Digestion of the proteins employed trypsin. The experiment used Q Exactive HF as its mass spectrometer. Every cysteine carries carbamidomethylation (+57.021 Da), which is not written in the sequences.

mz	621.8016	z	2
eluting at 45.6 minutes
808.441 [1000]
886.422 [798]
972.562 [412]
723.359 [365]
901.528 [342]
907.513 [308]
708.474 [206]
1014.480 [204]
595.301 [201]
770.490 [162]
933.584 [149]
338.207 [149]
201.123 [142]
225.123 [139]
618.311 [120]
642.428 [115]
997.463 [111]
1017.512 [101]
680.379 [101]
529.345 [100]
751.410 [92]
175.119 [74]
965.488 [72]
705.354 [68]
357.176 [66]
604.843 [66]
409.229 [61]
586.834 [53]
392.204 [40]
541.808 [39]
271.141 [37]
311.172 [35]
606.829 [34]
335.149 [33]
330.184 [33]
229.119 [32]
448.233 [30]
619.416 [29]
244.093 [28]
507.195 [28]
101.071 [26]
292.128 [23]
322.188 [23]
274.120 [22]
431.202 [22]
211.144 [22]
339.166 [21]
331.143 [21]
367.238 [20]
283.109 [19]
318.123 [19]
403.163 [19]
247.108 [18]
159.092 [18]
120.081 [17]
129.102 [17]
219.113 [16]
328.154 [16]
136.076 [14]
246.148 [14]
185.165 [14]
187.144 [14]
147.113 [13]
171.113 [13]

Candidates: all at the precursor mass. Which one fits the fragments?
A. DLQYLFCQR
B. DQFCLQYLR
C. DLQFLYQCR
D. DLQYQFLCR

D
Matching the b and y ions to the spectrum gives 6 for A, 2 for B, 6 for C and 9 for D.

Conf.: 0.99
Peak labels: y1 +R at 175.119, y2 +C at 335.149, y3 +L at 448.233, y4 +F at 595.301, y5 +Q at 723.359, y6 +Y at 886.422, y7 +Q at 1014.480, b2 +DL at 229.119, b3 +Q at 357.176, y2-NH3 at 318.123, y3-NH3 at 431.202, y7-NH3 at 997.463, b3-H2O at 339.166, a2 at 201.123, imm. Q at 101.071, imm. F at 120.081, imm. Y at 136.076